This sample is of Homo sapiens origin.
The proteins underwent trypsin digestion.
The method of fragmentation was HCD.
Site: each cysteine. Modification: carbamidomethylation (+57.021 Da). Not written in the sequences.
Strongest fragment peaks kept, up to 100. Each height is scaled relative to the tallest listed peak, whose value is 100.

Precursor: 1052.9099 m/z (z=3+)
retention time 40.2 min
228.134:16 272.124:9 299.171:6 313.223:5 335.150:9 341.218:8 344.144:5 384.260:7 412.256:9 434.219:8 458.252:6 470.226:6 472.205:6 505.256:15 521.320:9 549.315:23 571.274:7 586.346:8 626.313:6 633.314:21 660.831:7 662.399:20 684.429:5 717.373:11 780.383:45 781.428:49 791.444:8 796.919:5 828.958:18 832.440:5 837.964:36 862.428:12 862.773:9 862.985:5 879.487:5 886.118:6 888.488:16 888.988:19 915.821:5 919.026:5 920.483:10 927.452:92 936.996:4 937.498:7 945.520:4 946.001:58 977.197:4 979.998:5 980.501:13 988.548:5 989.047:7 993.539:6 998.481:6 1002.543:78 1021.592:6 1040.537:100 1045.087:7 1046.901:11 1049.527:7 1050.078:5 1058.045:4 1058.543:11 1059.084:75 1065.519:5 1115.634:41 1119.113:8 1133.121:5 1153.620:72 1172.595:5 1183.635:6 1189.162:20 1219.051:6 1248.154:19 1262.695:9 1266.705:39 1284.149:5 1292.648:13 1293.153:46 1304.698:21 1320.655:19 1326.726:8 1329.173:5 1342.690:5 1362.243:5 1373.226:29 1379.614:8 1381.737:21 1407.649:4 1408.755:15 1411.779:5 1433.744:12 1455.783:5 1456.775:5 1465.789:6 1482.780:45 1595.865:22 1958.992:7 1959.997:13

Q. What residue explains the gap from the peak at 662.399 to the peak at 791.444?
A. Taking the difference yields 129.045, in agreement with glutamate (E), residue mass 129.043.

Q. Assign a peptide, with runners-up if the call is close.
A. AGVLAHLEEERDLKITDIIIFFQAVCR
ID confidence: 0.90

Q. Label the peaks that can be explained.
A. 228.134: b3; 299.171: internal QAV; 313.223: a4; 335.150: y2; 341.218: b4; 384.260: a5; 412.256: b5; 434.219: y3; 505.256: y4; 521.320: a6; 549.315: b6; 633.314: y5; 660.831: b12^2; 662.399: b7; 717.373: b13^2; 780.383: y6; 781.428: b14^2; 791.444: b8; 828.958: b15-18^2; 837.964: b15^2; 879.487: b16-18^2; 888.488: b16^2; 888.988: b16^2 isotope; 919.026: y15^2; 920.483: b9; 927.452: y7; 936.996: b17-18^2; 937.498: b17-18^2 isotope; 946.001: b17^2; 977.197: y24^3; 993.539: b18-18^2; 1002.543: b18^2; 1040.537: y8; 1046.901: precursor-18^3; 1049.527: b10; 1050.078: b19-18^2; 1059.084: b19^2; 1115.634: b20^2; 1119.113: y18^2; 1153.620: y9; 1183.635: y19^2; 1189.162: b21^2; 1248.154: y20^2; 1262.695: b22^2; 1266.705: y10; 1304.698: y21^2; 1320.655: b12; 1326.726: b23^2; 1362.243: b24^2; 1373.226: y22^2; 1381.737: y11; 1408.755: y23^2; 1411.779: b25^2; 1433.744: b13; 1456.775: y24-17^2; 1482.780: y12; 1595.865: y13
Probable co-eluting peptide: GVDLDAPGSINGVPLLEVDLDSFEDKPWR, charge 3, m/z 1051.86; its peaks: 272.124: b3; 458.252: y3; 571.274: b6; 586.346: y4; 1292.648: b14; 1407.649: y11; 1958.992: y16